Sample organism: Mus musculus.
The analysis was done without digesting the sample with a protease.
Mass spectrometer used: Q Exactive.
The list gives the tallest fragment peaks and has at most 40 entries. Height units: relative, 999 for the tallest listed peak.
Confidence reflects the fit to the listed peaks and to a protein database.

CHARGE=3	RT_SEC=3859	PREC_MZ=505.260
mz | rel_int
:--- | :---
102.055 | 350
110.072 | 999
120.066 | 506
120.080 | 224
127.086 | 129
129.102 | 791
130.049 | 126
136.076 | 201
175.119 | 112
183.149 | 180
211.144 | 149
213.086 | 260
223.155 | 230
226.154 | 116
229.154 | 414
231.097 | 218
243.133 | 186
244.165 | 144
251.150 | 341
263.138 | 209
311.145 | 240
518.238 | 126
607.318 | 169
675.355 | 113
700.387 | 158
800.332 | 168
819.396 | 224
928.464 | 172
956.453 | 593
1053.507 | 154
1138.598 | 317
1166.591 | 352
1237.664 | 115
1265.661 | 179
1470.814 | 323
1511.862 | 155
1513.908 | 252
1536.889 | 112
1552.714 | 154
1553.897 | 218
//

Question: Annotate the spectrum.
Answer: 102.055 [y(1)-H2O]; 110.072 [H immonium]; 120.066 [y(1)]; 183.149 [int. PI-CO]; 211.144 [int. PI]; 213.086 [int. PD]; 223.155 [a(2)]; 231.097 [y(2)-H2O]; 243.133 [int. LE]; 251.150 [b(2)]; 607.318 [b(5)]; 819.396 [b(7)]; 928.464 [a(8)]; 956.453 [b(8)]; 1053.507 [b(9)]; 1138.598 [a(10)]; 1166.591 [b(10)]; 1237.664 [a(11)]; 1265.661 [b(11)]

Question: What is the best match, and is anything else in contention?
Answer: HLEINPDHPIVET
Match probability: 99%
Alternatives: none close

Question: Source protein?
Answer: Heat shock protein HSP 90-beta (Hsp90ab1, P11499), residues 625 to 637.